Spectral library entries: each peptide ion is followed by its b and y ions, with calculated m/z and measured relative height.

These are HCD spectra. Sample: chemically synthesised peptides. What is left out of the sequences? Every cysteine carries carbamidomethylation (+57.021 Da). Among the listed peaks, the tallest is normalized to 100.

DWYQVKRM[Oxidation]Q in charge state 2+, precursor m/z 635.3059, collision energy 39
147.076 = 37 (y1)
294.112 = 4 (y2)
302.114 = 100 (b2)
403.221 = 2 (y6++)
450.213 = 10 (y3)
465.177 = 11 (b3)
484.753 = 10 (y7++)
488.754 = 3 (b7++)
577.792 = 2 (y8++)
578.308 = 20 (y4)
593.235 = 4 (b4)
677.376 = 23 (y5)
692.304 = 2 (b5)
805.435 = 20 (y6)
968.498 = 12 (y7)

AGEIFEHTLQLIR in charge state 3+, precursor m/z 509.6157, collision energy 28
129.066 = 34 (b2)
175.119 = 13 (y1)
258.108 = 42 (b3)
288.203 = 8 (y2)
371.193 = 5 (b4)
401.287 = 16 (y3)
440.772 = 43 (y7++)
505.293 = 16 (y8++)
529.346 = 26 (y4)
578.827 = 100 (y9++)
635.369 = 78 (y10++)
642.430 = 16 (y5)
699.891 = 36 (y11++)
728.401 = 91 (y12++)
743.477 = 31 (y6)
880.536 = 19 (y7)
885.410 = 2 (b8)
998.494 = 1 (b9)
1009.579 = 10 (y8)
1156.647 = 4 (y9)

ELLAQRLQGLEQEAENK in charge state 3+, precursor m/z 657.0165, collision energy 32
147.113 = 7 (y1)
243.134 = 45 (b2)
261.156 = 36 (y2)
356.211 = 10 (b6++)
390.198 = 10 (y3)
461.235 = 25 (y4)
505.293 = 2 (b9++)
590.278 = 18 (y5)
707.868 = 20 (y12++)
718.337 = 20 (y6)
771.897 = 39 (y13++)
807.416 = 100 (y14++)
824.499 = 2 (b7)
847.379 = 28 (y7)
854.947 = 3 (b15++)
863.958 = 95 (y15++)
920.500 = 2 (y16++)
952.557 = 3 (b8)
960.463 = 4 (y8)
1009.579 = 8 (b9)
1017.485 = 20 (y9)
1122.663 = 1 (b10)
1145.543 = 3 (y10)
1258.627 = 2 (y11)

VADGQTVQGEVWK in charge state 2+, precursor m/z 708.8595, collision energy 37
147.113 = 33 (y1)
171.113 = 61 (b2)
286.140 = 39 (b3)
333.192 = 100 (y2)
343.161 = 7 (b4)
432.261 = 41 (y3)
471.220 = 7 (b5)
561.303 = 13 (y4)
572.267 = 11 (b6)
618.325 = 75 (y5)
746.383 = 51 (y6)
845.452 = 41 (y7)
946.499 = 51 (y8)
985.458 = 2 (b10)
1074.558 = 3 (y9)
1131.579 = 13 (y10)
1246.606 = 15 (y11)
1317.643 = 5 (y12)

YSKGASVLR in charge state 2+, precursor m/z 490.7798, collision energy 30
175.119 = 11 (y1)
251.103 = 9 (b2)
288.203 = 2 (y2)
365.732 = 65 (y7++)
379.198 = 3 (b3)
387.271 = 2 (y3)
409.248 = 48 (y8++)
436.219 = 3 (b4)
474.303 = 11 (y4)
507.256 = 2 (b5)
545.341 = 11 (y5)
602.362 = 100 (y6)
693.357 = 1 (b7)
730.457 = 22 (y7)
817.489 = 13 (y8)

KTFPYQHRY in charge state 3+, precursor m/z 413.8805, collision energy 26
230.150 = 1 (b2)
238.124 = 6 (y3++)
302.154 = 2 (y4++)
338.182 = 8 (y2)
377.218 = 6 (b3)
383.685 = 3 (y5++)
432.212 = 100 (y6++)
474.271 = 10 (b4)
475.241 = 38 (y3)
505.746 = 34 (y7++)
556.270 = 28 (y8++)
603.300 = 20 (y4)
637.334 = 5 (b5)
766.363 = 6 (y5)
863.416 = 21 (y6)